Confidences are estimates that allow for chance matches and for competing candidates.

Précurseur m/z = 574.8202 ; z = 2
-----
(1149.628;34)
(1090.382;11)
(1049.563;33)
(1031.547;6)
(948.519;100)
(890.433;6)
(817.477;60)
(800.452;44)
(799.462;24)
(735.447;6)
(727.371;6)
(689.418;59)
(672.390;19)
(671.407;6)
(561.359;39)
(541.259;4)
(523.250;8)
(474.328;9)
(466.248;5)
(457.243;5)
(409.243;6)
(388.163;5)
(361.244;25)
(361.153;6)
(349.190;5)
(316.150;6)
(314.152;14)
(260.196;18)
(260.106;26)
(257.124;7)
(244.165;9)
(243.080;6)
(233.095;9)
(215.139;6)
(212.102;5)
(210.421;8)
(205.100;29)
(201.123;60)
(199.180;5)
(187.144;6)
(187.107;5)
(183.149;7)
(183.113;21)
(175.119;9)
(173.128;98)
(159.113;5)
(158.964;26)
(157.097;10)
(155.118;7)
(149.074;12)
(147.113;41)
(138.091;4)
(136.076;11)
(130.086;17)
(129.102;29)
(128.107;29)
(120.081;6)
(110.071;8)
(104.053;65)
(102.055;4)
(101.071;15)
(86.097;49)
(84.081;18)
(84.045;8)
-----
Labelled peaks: y1 (147.113), y2 (260.196), y3 (361.244), y4 (474.328), y5 (561.359), y6 (689.418), y7 (817.477), y7^2+ (409.243), y8 (948.519), y9 (1049.563), b2 (201.123), y1-H2O (129.102), y1-NH3 (130.086), y6-H2O (671.407), y6-NH3 (672.390), y7-H2O (799.462), y7-NH3 (800.452), y8-NH3^2+ (466.248), y9-H2O (1031.547), b2-H2O (183.113), b3-H2O (314.152), a2 (173.128), LT-CO internal (187.144), TM-CO internal (205.100), LT internal (215.139), TM internal (233.095), QQ internal (257.124), MQ internal (260.106), TMQ internal (361.153), MQQ internal (388.163), QQSL internal (457.243), Imm-Q-NH3 (84.045), Imm-K-NH3 (84.081), Imm-L/I (86.097), Imm-Q (101.071), Imm-M (104.053)
Match: VTMQQSLTLK
Confidence: high, 99%
Precursor mass error: -1.1 ppm; Share of listed intensity explained: 79%; Cleavages seen: 9 of 9; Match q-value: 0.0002; From protein: Uncharacterized protein (NCAV_1162, A0A2K5ARU7); Protein positions: 121-130; Taxon: Candidatus Nitrosocaldus; Observed mass: 1147.626 Da; Order not fixed by the main ion series: none

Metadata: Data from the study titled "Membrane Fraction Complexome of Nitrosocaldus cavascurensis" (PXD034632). Biological source: Candidatus Nitrosocaldus cavascurensis. Cleavage enzyme: trypsin. Instrument | Q Exactive HF. Peaks come from MaxQuant's processed lists, in which most multiply charged fragments are given as 1+.